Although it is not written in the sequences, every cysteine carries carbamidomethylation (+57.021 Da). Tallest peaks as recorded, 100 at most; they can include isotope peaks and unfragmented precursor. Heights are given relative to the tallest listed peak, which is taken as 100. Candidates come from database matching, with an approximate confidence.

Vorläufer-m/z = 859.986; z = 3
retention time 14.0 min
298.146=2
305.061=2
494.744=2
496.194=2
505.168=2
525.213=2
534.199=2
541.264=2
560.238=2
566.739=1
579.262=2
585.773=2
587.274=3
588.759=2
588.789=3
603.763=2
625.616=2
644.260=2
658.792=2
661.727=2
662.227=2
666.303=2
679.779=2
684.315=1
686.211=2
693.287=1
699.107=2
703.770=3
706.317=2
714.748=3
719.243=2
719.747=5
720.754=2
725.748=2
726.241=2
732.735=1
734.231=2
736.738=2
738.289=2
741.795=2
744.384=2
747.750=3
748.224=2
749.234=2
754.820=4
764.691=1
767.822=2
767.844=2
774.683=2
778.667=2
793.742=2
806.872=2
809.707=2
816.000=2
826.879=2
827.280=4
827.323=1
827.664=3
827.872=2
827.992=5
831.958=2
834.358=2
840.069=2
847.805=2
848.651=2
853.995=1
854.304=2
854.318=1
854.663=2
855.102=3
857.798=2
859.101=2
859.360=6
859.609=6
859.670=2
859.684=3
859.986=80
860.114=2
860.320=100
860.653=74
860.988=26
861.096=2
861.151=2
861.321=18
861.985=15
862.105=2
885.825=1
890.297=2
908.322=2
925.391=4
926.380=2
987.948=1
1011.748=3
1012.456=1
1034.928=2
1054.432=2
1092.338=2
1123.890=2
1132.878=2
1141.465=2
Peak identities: 496.194 = b8^2; 579.262 = y5; 661.727 = b11^2; 662.227 = b11^2 iso1; 666.303 = y6; 719.243 = b12^2; 827.280 = b14^2; 827.323 = precursor-H3PO4^3; 827.664 = precursor-H3PO4^3 iso1; 827.992 = precursor-H3PO4^3 iso2; 853.995 = precursor-H2O^3; 854.318 = precursor-NH3^3; 859.986 = precursor^3; 860.320 = precursor^3 iso1; 860.653 = precursor^3 iso2; 860.988 = precursor^3 iso3; 890.297 = b16-H2O^2; 925.391 = y9; 1054.432 = y10; 1123.890 = y21-NH3^2; 1141.465 = y11
Top candidate: WKAEGHS(+79.97)DDESDSEGSDSESTSR (50%); WKAEGHSDDES(+79.97)DSEGSDSESTSR (35%)
The site of the modification is ambiguous.
Protein: Serine/threonine-protein kinase 26 (STK26, Q9P289); Residues: 294-316; Observed mass: 2576.936 Da

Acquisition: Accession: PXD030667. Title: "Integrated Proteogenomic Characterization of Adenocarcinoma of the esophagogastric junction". The specimen is from Homo sapiens. Digestion protease: trypsin. Note that the instrument was autoflex.